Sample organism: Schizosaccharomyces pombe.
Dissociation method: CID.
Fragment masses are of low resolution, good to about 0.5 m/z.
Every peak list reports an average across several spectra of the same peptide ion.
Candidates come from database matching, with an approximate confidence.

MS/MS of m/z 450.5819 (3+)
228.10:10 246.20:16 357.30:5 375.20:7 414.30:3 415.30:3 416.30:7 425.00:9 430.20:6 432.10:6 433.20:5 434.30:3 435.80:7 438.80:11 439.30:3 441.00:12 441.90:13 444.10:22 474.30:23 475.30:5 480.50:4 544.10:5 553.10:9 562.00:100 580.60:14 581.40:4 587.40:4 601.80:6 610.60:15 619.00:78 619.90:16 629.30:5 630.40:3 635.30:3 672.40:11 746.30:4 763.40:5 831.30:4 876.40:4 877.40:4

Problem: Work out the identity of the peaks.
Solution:
| m/z | ion |
|---|---|
| 246.20 | y2 +VK |
| 375.20 | y3 +E |
| 474.30 | y4 +V |
| 587.40 | y5 +L |
| 416.30 | y7^2 +DE |
| 480.50 | y8^2 +K |
| 562.00 | y9^2 +Y |
| 619.00 | y10^2 +N |
| 228.10 | b2 +IN |
| 763.40 | b6 |
| 876.40 | b7 +L |
| 438.80 | b7^2 |
| 357.30 | y3-H2O |
| 746.30 | b6-NH3 |
| 553.10 | b9^2 or y9-H2O^2 |
| 475.30 | y4 13C |

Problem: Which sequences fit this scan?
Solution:
1. INYKDELVEVK (confidence 99%)

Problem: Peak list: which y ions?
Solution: y2, y3, y4, y5, y7, y8, y9 and y10.